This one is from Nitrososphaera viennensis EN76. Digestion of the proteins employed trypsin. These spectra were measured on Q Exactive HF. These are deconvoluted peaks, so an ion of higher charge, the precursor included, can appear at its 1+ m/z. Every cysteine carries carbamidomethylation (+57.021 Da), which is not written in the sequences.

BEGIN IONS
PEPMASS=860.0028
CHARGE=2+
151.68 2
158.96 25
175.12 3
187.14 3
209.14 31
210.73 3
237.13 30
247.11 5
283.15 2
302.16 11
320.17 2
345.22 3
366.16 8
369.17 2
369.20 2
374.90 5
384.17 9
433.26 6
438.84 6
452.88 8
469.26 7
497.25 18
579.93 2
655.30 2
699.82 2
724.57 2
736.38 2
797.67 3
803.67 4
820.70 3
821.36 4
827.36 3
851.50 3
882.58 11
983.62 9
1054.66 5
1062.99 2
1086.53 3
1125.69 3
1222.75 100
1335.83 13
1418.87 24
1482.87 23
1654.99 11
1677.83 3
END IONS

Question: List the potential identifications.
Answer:
* HVM(ox)LPAATPTLIIGLR: high, 99%

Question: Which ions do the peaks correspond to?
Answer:
y1: 175.12
a2: 209.14
b2: 237.13
internal-VM(ox): 247.11
b3-CH4SO: 320.17
y3: 345.22
b3-H2O: 366.16
b3: 384.17
b4-CH4SO: 433.26
a4: 469.26
b4: 497.25
b7: 736.38
y8: 882.58
y9: 983.62
y10: 1054.66
y11: 1125.69
y12: 1222.75
y13: 1335.83
y14-CH4SO: 1418.87
y14: 1482.87

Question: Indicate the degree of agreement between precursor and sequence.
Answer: Expected m/z 860.0029; deviation -0.1 ppm.

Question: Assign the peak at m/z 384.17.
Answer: The ion at m/z 384.17 is b3, corresponding to the first 3 residues (HVM), charge 1+.

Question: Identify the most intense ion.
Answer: m/z: 1222.75 | Ion: y12 | Description: the last 12 residues (PAATPTLIIGLR), charge 1+